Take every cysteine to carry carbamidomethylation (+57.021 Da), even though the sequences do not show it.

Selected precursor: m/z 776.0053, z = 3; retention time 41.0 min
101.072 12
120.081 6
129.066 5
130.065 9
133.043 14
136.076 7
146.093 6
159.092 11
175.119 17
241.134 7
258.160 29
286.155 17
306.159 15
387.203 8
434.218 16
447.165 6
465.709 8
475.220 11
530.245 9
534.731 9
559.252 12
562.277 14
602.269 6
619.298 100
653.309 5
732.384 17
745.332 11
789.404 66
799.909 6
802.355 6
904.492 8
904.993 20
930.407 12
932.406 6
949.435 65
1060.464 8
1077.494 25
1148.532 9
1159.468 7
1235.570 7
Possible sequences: {"WVTGDWGQCSAQCGLGQQMR isolated at M+1": "90%"}
Mods: only the fixed ones; Monoisotopic mass: 2323.9885 Da; Matched intensity: 83%; Bonds covered: 17 of 19; From protein: A disintegrin and metalloproteinase with thrombospondin motifs 6 (ADAMTS6, Q9UKP5); Organism: Homo sapiens; Observed mass: 2324.994 Da (M+1 peak); Order not fixed by the main ion series: W1-V2, G4-D5
Peak labels:
101.072 12 Q immonium
120.081 6 ?
129.066 5 ?
130.065 9 ?
133.043 14 C(cam) immonium
136.076 7 ?
146.093 6 ?
159.092 11 W immonium
175.119 17 y1
241.134 7 ?
258.160 29 a2
286.155 17 b2
306.159 15 y2
387.203 8 b3
434.218 16 y3
447.165 6 QCSA internal
465.709 8 ?
475.220 11 y8++
530.245 9 ?
534.731 9 ?
559.252 12 b5
562.277 14 y4
602.269 6 y5-NH3
619.298 100 y5
653.309 5 ?
732.384 17 y6
745.332 11 b6
789.404 66 y7
799.909 6 ?
802.355 6 b7
904.492 8 ?
904.993 20 ?
930.407 12 b8
932.406 6 y8-NH3
949.435 65 y8
1060.464 8 y9-NH3
1077.494 25 y9
1148.532 9 y10
1159.468 7 b10-H2O
1235.570 7 y11

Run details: Sample origin: Homo sapiens. Sample conditions: strain: U2OS; material: cells; method: Q Exactive HF; fraction: F5. The protein sample was treated with trypsin for digestion. Ion dissociation was performed by HCD.